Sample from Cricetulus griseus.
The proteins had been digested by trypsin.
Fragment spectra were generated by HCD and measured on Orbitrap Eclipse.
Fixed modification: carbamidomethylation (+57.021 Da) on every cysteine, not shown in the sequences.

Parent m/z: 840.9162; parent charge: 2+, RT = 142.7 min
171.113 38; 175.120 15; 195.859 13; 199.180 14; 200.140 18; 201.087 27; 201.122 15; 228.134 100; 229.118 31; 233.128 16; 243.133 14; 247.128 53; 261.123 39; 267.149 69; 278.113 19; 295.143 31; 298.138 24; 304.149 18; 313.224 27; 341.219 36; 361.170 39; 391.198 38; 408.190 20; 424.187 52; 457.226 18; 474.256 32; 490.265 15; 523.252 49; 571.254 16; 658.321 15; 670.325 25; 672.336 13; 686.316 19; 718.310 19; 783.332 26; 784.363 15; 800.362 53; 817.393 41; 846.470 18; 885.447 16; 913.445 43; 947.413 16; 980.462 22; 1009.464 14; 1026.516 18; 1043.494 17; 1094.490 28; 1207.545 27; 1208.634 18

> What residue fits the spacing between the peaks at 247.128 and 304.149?
The spacing comes out at 57.021. That corresponds to glycine (G), residue mass 57.021.

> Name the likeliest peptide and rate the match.
FFPYYVYNIIGGLD
Match confidence: firm

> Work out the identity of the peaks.
228.13 (internal-IGG), 229.12 (y2-H2O), 247.13 (y2), 267.15 (a2), 295.14 (b2), 304.15 (y3), 341.22 (internal-NII), 361.17 (y4), 391.20 (internal-YNI), 408.19 (internal-FPY), 424.19 (internal-PYY), 474.26 (y5), 490.27 (internal-VYNI), 523.25 (internal-PYYV), 571.25 (internal-FPYY), 686.32 (internal-PYYVY), 718.31 (b5), 800.36 (internal-PYYVYN), 817.39 (b6), 980.46 (b7), 1094.49 (b8)

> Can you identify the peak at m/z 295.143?
m/z 295.143 = b2; the first 2 residues (FF), charge 1+.

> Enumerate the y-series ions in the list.
y2, y3, y4 and y5.

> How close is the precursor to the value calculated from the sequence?
The theoretical m/z is 840.9190, which gives an error of -3.4 ppm.

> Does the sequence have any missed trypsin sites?
It has none.